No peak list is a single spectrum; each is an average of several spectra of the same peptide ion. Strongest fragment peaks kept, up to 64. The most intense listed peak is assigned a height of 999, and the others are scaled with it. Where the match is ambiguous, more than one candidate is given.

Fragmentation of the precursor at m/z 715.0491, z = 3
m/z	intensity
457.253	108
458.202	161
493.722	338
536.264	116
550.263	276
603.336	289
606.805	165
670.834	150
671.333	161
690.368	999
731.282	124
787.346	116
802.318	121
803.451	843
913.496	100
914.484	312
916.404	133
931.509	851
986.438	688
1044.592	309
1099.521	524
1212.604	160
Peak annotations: 603.34 y5, 690.37 y6, 803.45 y7, 931.51 y8, 1044.59 y9, 787.35 b7, 458.20 b8++, 986.44 b9, 493.72 b9++, 1099.52 b10, 550.26 b10++, 1212.60 b11, 606.81 b11++, 670.83 b12++, 913.50 y8-H2O, 914.48 y8-NH3, 457.25 y8-H2O++, 671.33 b12++ isotope
Sequence: AIGTHC(cam)FQALIQLSSQQLK, probable, 90%
Chemical formula: C94H155N27O28S
Theoretical neutral mass: 2142.1256 Da
Explained intensity: 93%
Cleavages seen: 8 of 18

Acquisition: The sample derives from Zea mays. Fragmentation was done with CID.